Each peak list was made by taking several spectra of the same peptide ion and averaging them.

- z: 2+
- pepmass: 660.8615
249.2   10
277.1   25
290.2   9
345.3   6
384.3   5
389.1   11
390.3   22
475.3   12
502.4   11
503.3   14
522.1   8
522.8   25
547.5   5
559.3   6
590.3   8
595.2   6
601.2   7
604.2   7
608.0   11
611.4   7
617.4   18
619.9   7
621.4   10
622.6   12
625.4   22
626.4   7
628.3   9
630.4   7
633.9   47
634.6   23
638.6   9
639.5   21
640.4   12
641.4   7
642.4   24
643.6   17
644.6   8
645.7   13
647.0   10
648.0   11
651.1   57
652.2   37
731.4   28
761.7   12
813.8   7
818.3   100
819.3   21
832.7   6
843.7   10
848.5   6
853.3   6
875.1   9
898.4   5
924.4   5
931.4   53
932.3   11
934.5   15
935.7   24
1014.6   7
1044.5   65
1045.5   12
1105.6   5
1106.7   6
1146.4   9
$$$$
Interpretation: LYLISNDLVDR (0.99)
Mods: none
Molecular formula: C59H97N15O19
Intensity explained: 45%
Protein match: Anaphase-promoting complex subunit cut9 (cut9, P41889)
Residues: 358-368
Residues the ladder does not order: none
Annotated peaks:
mz,ion
290.2,y2+
389.1,y3+
502.4,y4+
617.4,y5+
731.4,y6+
818.3,y7+
931.4,y8+
1044.5,y9+
522.8,y9++
604.2,y10++
277.1,b2+
390.3,b3+
503.3,b4+
590.3,b5+
1146.4,b10+
1014.6,b9-NH3+
249.2,a2+
475.3,a4+
932.3,y8+ isotope
1045.5,y9+ isotope

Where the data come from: Origin (species): Schizosaccharomyces pombe. Fragmentation used: CID. Fragment m/z values are accurate only to about 0.5.